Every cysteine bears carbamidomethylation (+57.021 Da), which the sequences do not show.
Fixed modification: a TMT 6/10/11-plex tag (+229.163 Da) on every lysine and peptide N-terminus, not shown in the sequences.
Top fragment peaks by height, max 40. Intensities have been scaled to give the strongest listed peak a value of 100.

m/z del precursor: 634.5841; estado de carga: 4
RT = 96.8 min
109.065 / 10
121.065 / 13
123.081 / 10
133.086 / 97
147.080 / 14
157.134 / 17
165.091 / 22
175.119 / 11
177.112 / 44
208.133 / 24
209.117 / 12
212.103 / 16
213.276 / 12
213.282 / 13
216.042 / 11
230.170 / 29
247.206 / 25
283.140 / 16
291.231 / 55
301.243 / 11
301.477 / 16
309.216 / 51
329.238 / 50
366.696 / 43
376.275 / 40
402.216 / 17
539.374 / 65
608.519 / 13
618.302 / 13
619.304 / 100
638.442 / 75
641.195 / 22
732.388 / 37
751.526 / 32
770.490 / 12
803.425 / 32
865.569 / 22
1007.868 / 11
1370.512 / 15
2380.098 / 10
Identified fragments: 376.275 (y1+ +K); 619.304 (y2+ +Y[Phospho]); 732.388 (y3+ +I); 366.696 (y3++); 803.425 (y4+ +A); 402.216 (y4++); 329.238 (b1+ +V); 539.374 (b3+ +PI); 638.442 (b4+ +V); 751.526 (b5+ +I); 865.569 (b6+ +N); 301.243 (a1+); 212.103 (int(NP)); 283.140 (int(PNA)); 641.195 (int(PNAY[Phospho]D)); 216.042 (imm. Y(ph)); 230.170 (cleaved tag)
Putative peptide: VPIVINPNAY[Phospho]DNLAIY[Phospho]K (confident, 99%)
Molecular formula: C106[13C]8H183N23[15N]2O35P2; Theoretical neutral mass: 2534.2993 Da; Precursor error: +3.2 ppm; Matched intensity: 54%; Observed mass: 2534.307 Da; Order not shown by the fragments: P2-I3, P7-L13

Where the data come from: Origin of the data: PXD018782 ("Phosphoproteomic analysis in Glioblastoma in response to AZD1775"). Species sampled: Homo sapiens. The protein sample was treated with trypsin for digestion. MS/MS fragmentation: HCD.